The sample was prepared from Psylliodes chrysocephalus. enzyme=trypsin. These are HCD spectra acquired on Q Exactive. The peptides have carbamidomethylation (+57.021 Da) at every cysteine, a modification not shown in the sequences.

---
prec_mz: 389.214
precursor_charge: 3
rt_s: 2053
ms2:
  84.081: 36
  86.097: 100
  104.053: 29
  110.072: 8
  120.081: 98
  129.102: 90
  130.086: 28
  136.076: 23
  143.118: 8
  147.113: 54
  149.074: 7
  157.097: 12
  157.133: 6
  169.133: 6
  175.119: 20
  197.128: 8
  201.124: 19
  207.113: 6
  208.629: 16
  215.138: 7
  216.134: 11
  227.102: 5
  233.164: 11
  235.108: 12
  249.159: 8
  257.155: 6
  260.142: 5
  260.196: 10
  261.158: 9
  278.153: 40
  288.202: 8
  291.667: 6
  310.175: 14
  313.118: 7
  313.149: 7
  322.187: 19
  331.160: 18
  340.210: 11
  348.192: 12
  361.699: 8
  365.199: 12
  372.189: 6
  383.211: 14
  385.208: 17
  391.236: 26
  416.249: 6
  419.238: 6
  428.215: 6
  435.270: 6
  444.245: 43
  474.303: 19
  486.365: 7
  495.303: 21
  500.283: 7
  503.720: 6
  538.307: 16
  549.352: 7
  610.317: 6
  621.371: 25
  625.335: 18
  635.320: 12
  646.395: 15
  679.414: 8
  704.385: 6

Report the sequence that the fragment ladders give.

Neutral mass 1164.620 Da (precursor m/z 389.214, 3+).

y series (read from the C-terminus; start 19.018, water plus a proton):
y1 147.113: +128.095 = K
y2 278.153: +131.040 = M
y3 391.236: +113.083 = L/I
y4 538.307: +147.071 = F
y5 625.335: +87.028 = S
Mass difference, last y ion to MH+: 540.29 = a stretch of undetermined residues

In the b series, reading runs from the N-terminus and begins at a proton (1.007):
b2 216.134: +215.127 = a gap, perhaps K + S
b3 331.160: +115.026 = D
b4 444.245: +113.085 = L/I

The complement of y 625.335 lies 97.05 from b 444.245: P

What the steps support is <215.127>DLPSFLMK; they leave the rest open. L = Leu or Ile.

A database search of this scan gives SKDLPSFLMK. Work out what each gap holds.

215.127 = SK (calculated 215.127)
The whole peptide comes to 1164.621 Da, against 1164.620 measured.

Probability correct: 0.99
Interpreted peaks: imm K-NH3 at 84.081, imm L/I at 86.097, imm M at 104.053, imm F at 120.081, y1-H2O at 129.102, y1-NH3 at 130.086, y1 at 147.113, internal SF-CO at 207.113, b2 at 216.134, internal FL-CO at 233.164, internal SF at 235.108, y2-H2O at 260.142, internal FL at 261.158, y2 at 278.153, b3-H2O at 313.149, b3 at 331.160, internal SFL at 348.192, y6++ at 361.699, parent-H2O+++ at 383.211, y3 at 391.236, a4 at 416.249, b4 at 444.245, y4 at 538.307, b6-H2O at 610.317, y5 at 625.335, y6-H2O at 704.385